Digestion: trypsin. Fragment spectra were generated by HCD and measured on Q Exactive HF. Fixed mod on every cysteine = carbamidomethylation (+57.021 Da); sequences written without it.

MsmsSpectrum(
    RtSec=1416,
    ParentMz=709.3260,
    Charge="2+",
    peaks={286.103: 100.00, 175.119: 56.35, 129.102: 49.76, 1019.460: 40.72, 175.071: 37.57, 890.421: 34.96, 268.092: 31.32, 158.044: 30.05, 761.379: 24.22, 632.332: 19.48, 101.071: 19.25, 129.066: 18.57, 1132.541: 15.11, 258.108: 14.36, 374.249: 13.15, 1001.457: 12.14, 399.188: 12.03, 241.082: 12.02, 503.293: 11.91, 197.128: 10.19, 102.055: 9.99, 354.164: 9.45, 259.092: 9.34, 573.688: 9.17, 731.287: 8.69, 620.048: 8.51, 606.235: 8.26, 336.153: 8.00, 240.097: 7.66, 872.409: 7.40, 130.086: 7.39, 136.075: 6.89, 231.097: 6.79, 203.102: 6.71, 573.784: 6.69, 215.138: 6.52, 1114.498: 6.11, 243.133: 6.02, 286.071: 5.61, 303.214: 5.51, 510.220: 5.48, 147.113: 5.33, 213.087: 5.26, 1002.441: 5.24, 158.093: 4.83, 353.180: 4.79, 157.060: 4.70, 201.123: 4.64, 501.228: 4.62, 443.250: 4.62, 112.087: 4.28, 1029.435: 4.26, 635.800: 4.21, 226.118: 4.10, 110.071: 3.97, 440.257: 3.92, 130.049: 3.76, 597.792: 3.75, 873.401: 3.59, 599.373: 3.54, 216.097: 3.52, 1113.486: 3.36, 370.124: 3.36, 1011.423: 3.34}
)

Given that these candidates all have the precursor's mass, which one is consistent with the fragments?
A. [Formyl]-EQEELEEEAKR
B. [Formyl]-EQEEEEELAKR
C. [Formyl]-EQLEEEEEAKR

Chosen: C ([Formyl]-EQLEEEEEAKR). Matched b and y ions per candidate: 9 for A, 6 for B and 12 for C.

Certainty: 90%
Fragment ions:
101.071	imm. Q
102.055	imm. E
112.087	imm. R-17
130.049	a1
158.044	b1
158.093	y1-17
175.119	y1
215.138	int LE-28
231.097	int EE-28
241.082	int EE-18
243.133	int LE
258.108	a2
259.092	int EE
268.092	b2-18
286.103	b2
303.214	y2
374.249	y3
399.188	b3
501.228	y8-18(2+)
503.293	y4
510.220	b4-18
632.332	y5
761.379	y6
872.409	y7-18
873.401	y7-17
890.421	y7
1001.457	y8-18
1002.441	y8-17
1019.460	y8
1132.541	y9